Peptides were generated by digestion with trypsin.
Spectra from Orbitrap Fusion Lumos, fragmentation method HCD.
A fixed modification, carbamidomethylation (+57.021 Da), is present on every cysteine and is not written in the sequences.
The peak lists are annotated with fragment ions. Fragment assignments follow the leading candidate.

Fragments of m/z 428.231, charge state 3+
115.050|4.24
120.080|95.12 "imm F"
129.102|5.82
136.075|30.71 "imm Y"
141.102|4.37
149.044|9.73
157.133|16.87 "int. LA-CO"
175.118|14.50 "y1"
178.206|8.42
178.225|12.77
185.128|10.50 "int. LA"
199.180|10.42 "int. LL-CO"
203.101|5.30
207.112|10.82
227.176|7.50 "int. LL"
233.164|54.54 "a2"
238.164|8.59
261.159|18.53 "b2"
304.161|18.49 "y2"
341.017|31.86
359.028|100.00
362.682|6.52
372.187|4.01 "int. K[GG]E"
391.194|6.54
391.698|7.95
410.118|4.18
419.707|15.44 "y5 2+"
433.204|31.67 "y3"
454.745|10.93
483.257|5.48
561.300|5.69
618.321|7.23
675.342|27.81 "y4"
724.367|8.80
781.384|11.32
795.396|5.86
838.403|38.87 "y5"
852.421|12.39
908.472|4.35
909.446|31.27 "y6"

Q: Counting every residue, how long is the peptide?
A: Residue count: 9.

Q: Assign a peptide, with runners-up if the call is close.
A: FLLAYK[GG]EER
Probability correct: 99%

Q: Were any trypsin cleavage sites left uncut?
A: Count: 0.